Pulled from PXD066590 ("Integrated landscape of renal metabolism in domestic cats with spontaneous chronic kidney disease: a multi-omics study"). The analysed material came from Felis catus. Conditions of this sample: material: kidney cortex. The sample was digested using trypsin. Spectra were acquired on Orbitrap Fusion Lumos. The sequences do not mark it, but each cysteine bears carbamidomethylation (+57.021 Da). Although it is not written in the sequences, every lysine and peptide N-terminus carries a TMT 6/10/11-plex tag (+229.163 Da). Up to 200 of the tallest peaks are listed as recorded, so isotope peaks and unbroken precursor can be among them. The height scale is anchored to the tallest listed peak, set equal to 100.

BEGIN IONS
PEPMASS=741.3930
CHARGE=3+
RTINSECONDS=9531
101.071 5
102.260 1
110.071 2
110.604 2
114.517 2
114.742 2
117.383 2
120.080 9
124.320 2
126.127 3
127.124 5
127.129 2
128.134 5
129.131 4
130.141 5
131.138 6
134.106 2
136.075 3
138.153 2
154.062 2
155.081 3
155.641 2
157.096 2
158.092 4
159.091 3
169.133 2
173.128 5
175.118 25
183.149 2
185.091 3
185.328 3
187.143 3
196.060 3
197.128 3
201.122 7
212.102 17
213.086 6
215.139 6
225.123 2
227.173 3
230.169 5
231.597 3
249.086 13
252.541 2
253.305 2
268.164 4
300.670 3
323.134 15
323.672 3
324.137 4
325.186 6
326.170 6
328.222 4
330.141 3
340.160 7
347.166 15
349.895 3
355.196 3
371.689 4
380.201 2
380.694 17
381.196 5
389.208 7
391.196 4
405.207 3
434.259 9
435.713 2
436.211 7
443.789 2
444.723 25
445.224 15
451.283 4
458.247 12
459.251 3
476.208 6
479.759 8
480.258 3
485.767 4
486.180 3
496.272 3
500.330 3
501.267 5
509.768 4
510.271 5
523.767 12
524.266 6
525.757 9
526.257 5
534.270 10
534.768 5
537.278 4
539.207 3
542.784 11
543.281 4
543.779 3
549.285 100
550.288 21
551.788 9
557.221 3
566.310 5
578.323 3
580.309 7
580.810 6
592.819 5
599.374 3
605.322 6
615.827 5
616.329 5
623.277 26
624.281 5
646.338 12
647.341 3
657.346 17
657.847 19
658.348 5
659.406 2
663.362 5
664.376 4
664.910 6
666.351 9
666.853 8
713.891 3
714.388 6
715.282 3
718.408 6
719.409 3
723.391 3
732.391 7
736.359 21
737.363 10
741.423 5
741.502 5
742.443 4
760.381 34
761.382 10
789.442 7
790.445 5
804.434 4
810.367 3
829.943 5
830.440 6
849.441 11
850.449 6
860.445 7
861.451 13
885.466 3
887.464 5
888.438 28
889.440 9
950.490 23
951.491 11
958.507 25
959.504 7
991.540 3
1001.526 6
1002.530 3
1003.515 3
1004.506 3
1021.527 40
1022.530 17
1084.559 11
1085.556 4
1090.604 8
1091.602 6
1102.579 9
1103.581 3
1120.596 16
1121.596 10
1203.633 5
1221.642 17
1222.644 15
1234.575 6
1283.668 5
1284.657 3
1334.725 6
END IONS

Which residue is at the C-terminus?
Arginine, written R.

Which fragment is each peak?
y(1) +R = 175.118, y(3) +GD = 347.166, y(4) +E = 476.208, y(5) +F = 623.277, y(6) +L = 736.359, y(7) +L = 849.441, y(8) +T = 950.490, y(9) +A = 1021.527, y(10) +V = 1120.596, y(11) +T = 1221.642, y(12) +L = 1334.725, b(2) +GF = 434.259, b(3) +D = 549.285, b(4) +P = 646.338, b(5) +N = 760.381, b(6) +Q = 888.438, b(7) +L = 1001.526, b(8) +T = 1102.579, y(1)-NH3 = 158.092, y(3)-NH3 = 330.141, y(9)-H2O = 1003.515, y(9)-NH3 = 1004.506, y(11)-H2O = 1203.633, b(8)-H2O = 1084.559, a(5) = 732.391, a(6) = 860.445, internal TV-CO = 173.128, internal DP-CO = 185.091, internal LT-CO = 187.143, internal LT-H2O = 197.128, internal TV = 201.122, internal PN = 212.102, internal DP = 213.086, internal LT = 215.139, internal LL = 227.173, internal TLL = 328.222, internal PNQ = 340.160, Q immonium = 101.071, F immonium = 120.080, whole tag = 230.169, reporter ion = 126.127, reporter ion = 127.124, reporter ion = 127.129, reporter ion = 128.134, reporter ion = 129.131, reporter ion = 130.141, reporter ion = 131.138, b(3)+i = 550.288, y(5)+i = 624.281, b(4)+i = 647.341, y(6)+i = 737.363, b(5)+i = 761.382, y(7)+i = 850.449, b(6)+i = 889.440, y(8)+i = 951.491, b(7)+i = 1002.530, y(9)+i = 1022.530, b(8)-H2O+i = 1085.556, b(8)+i = 1103.581, y(10)+i = 1121.596, y(11)+i = 1222.644

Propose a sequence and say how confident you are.
  GFDPNQLTVATLLFEGDR, probability 99%

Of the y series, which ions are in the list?
y1, y3, y4, y5, y6, y7, y8, y9, y10, y11 and y12.

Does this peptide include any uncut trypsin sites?
No missed sites.

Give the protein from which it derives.
Alkylglycerone-phosphate synthase (AGPS, A0ABI7ZJ06), residues 514 to 531.